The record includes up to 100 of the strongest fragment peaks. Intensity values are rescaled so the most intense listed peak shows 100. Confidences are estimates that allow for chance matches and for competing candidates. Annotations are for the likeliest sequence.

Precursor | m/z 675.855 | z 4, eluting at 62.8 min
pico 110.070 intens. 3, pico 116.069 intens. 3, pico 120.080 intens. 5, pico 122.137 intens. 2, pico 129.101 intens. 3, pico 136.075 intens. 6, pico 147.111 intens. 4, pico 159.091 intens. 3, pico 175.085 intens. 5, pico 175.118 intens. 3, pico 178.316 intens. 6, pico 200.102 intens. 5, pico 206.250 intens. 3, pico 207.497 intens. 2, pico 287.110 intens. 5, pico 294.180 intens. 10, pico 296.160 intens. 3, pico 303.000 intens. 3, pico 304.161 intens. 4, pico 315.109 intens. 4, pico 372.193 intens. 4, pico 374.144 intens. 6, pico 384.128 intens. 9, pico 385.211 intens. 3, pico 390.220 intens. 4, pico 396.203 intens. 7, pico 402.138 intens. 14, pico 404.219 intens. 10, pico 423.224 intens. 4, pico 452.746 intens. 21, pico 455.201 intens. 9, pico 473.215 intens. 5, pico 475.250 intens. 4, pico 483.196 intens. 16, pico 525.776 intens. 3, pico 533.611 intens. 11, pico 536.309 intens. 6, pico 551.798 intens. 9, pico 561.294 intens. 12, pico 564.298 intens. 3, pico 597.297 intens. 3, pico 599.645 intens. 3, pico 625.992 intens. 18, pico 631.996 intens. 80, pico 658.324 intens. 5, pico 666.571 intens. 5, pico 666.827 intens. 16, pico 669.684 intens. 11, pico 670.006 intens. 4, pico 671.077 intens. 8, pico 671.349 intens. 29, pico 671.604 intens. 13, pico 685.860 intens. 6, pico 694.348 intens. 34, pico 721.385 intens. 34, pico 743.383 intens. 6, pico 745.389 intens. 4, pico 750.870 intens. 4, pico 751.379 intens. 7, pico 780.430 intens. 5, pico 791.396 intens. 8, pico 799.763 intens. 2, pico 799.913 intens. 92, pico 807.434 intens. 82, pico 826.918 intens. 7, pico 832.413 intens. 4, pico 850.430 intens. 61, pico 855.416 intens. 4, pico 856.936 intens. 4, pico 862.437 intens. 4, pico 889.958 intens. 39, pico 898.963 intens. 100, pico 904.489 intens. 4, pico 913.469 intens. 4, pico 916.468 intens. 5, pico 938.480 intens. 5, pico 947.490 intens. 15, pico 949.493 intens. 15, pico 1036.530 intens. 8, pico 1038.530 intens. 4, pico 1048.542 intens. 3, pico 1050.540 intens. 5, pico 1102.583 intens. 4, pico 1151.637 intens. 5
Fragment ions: 120.080: F immonium, 175.118: y1+, 296.160: internal-PPT, 372.193: y6++, 404.219: y3+, 423.224: internal-PPDL, 452.746: b8++, 525.776: y9-NH3++, 533.611: y13+++, 551.798: b10++, 599.645: y15+++, 631.996: y16+++, 669.684: y17+++, 671.349: precursor-H2O++++, 671.604: precursor-NH3++++, 685.860: y11++, 694.348: b6+, 743.383: y6+, 751.379: y12++, 791.396: y13-NH3++, 799.913: y13++, 807.434: b7+, 850.430: y14++, 889.958: y15-H2O++, 898.963: y15++, 904.489: b8+, 938.480: y16-H2O++, 947.490: y16++, 1050.540: y9-NH3+, 1102.583: b10+
Sequences that fit:
1. IDRPPDLPPTPMFRPNIPQNQTR (0.90)
Modifications: none
Molecular formula: C119H190N36O34S
Share of listed intensity explained: 66%
Bonds covered: 10 of 22
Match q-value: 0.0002
Neutral mass: 2699.391 Da
Residues the ladder does not order: I1-D6, F13-I17, P18-N20, Q21-T22

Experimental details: The study's record names Yarrowia lipolytica and Rhodotorula toruloides. Sample conditions: strain: IFO0880; material: cells; method: label-free data-dependent acquisition, Orbitrap Fusion Lumos. Proteins were proteolysed with trypsin. For these spectra the fragmentation method was HCD.